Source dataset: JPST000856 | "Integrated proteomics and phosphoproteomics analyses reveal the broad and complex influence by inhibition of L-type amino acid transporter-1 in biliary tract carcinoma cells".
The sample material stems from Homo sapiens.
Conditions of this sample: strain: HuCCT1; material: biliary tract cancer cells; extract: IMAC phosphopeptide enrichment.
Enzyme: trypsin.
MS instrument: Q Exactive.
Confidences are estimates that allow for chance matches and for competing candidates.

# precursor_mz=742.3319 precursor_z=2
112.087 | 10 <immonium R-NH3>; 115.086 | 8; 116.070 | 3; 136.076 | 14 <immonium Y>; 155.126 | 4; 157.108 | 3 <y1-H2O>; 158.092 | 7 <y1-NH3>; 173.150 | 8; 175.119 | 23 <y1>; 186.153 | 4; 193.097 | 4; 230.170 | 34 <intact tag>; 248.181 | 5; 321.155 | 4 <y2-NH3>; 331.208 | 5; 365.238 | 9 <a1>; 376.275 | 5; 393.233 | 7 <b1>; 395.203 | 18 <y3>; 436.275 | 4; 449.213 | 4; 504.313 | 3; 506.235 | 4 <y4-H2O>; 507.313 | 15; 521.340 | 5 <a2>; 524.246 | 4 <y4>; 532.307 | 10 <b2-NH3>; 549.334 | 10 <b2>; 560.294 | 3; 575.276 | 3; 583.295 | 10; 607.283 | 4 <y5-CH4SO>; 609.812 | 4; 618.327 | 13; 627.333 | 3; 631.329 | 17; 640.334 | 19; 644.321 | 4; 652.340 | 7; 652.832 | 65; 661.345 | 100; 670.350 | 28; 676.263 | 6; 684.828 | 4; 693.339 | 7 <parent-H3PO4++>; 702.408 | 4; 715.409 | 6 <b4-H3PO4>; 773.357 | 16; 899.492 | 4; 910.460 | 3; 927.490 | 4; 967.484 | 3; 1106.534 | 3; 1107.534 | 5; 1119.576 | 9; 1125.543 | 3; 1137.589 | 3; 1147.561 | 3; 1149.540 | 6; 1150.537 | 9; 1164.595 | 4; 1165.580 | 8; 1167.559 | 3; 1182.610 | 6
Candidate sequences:
1. [TMT6plex]-YRPS[Phospho]M[Oxidation]EGYR (0.99)
PTMs: a TMT 6/10/11-plex tag on the N-terminus, phosphorylation on S4 and oxidation on M5; Molecular formula: C58[13C]4H96N16[15N]O21PS; Matched intensity: 28%; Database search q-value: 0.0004; Stretches of unproven order: P3-M5, G7-Y8